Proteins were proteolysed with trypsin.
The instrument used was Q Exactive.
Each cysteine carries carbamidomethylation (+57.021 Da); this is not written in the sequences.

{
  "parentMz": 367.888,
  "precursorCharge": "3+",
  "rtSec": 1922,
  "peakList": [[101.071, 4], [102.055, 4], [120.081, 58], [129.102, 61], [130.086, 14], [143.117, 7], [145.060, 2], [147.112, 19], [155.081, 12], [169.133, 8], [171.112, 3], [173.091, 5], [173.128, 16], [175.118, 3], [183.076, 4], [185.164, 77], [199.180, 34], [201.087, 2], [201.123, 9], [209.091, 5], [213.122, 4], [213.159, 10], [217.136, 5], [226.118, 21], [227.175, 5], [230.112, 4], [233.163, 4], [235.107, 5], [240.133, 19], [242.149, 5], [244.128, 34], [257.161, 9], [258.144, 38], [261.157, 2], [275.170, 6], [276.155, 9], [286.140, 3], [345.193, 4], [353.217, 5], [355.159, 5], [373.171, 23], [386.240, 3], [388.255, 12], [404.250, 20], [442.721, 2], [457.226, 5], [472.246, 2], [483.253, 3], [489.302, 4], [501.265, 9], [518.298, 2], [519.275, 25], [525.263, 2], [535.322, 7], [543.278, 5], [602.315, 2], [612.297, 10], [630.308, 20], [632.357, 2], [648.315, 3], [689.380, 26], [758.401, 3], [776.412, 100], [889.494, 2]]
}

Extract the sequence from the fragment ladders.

The neutral mass calculated from the precursor m/z 367.888 and charge 3+ is 1100.642 Da.

The y series is read from the C-terminus and starts from water plus a proton (19.018):
y1 147.112: +128.094 = K
y2 276.155: +129.043 = E
y3 404.250: +128.095 = K
y4 519.275: +115.025 = D
y5 632.357: +113.082 = L/I
y6 689.380: +57.023 = G
y7 776.412: +87.032 = S
y8 889.494: +113.082 = L/I
From the last y ion up to MH+: 212.16 = a gap, perhaps L/I + V

The steps fix [gap 212.16]LSGLDKEK, where a mass stands for residues that they leave open. I and L are not distinguished.

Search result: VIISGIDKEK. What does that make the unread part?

VI accounts for the 212.16 gap (calc. 212.152).
The peptide's calculated mass is 1100.644 Da.

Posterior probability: 99%
Identified fragments:
102.055 immonium E
129.102 y1-H2O
130.086 y1-NH3
143.117 int GI-CO
145.060 int SG
147.112 y1
171.112 int GI
173.128 int IS-CO
185.164 a2
199.180 int II-CO
201.123 int IS
213.159 b2
227.175 int II
244.128 int DK
258.144 y2-H2O
276.155 y2
286.140 int GID
345.193 y6 2+
355.159 int DKE-H2O
373.171 int DKE
386.240 y3-H2O
404.250 y3
501.265 y4-H2O
519.275 y4
632.357 y5
689.380 y6
758.401 y7-H2O
776.412 y7
889.494 y8